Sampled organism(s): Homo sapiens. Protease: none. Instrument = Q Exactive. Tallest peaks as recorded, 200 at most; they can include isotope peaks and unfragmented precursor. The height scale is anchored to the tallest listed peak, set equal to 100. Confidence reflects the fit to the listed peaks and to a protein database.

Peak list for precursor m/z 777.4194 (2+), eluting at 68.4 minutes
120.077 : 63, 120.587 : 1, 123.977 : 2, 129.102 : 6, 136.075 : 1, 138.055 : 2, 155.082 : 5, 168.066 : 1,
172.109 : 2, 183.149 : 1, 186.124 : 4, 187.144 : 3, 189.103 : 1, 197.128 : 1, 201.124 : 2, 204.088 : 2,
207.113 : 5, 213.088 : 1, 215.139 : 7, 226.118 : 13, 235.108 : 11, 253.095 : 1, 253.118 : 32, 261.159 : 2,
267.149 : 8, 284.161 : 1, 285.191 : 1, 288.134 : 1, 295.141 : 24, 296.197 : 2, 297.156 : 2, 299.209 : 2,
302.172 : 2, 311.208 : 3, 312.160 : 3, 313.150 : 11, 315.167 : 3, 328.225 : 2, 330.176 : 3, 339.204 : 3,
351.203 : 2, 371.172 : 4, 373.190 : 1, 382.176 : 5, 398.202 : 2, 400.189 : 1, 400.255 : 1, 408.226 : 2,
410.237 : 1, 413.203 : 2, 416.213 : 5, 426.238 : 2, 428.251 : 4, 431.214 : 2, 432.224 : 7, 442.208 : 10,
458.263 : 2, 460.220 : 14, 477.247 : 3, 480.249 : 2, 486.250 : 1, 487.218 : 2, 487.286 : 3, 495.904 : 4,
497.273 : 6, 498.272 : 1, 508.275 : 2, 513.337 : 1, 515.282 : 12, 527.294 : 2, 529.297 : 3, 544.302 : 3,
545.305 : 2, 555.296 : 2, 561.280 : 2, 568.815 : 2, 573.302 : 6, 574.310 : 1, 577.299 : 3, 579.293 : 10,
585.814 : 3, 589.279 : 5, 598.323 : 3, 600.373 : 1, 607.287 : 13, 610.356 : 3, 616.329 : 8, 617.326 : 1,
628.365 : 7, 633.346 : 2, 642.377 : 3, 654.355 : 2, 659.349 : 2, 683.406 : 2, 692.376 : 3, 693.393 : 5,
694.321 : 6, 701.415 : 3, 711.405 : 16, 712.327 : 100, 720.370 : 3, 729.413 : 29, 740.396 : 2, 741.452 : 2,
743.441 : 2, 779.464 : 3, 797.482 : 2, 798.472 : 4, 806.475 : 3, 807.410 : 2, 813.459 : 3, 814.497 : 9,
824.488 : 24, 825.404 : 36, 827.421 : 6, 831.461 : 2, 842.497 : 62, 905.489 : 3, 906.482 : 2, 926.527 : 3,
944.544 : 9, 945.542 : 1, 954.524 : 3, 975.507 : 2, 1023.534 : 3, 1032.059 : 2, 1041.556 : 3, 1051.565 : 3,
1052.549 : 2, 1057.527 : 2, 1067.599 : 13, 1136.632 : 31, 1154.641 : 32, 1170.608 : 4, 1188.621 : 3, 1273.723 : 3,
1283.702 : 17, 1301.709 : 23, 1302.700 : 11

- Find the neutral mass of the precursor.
  Subtract 1.00728 from the m/z and multiply the result by 2: 1552.824 Da.

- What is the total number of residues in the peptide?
  The peptide is 15 residues long.

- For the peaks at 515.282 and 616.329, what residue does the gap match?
  Peak-to-peak difference 101.047; matches threonine (T), residue mass 101.048.

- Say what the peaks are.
  - 253.118: y2
- 400.189: y3
- 487.218: y4
- 712.327: y7
- 186.124: b2
- 315.167: b3
- 416.213: b4
- 515.282: b5
- 616.329: b6
- 729.413: b7
- 842.497: b8
- 1067.599: b11
- 1154.641: b12
- 1301.709: b13
- 235.108: y2-H2O
- 382.176: y3-H2O
- 694.321: y7-H2O
- 807.410: y8-H2O
- 740.396: y14-NH3^2
- 297.156: b3-H2O
- 398.202: b4-H2O
- 497.273: b5-H2O
- 598.323: b6-H2O
- 711.405: b7-H2O
- 824.488: b8-H2O
- 1136.632: b12-H2O
- 568.815: b12-H2O^2
- 1283.702: b13-H2O
- 487.286: a5
- 701.415: a7
- 814.497: a8
- 155.082: int(PG)
- 187.144: int(TI-CO)
- 197.128: int(TI-H2O)
- 201.124: int(TV)
- 215.139: int(TI)
- 226.118: int(PGA)
- 284.161: int(TVT-H2O)
- 302.172: int(TVT)
- 313.150: int(PGAS)
- 328.225: int(TIL)
- 339.204: int(LPGA)
- 431.214: int(ETVT)
- 458.263: int(KETV)
- 460.220: int(PGASF)
- 607.287: int(PGASFF)
- 498.272: b5-H2O isotope
- 617.326: b6 isotope

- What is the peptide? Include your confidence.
  GKETVTILPGASFFS
Estimated probability: 0.99

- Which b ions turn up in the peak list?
  b2, b3, b4, b5, b6, b7, b8, b11, b12 and b13.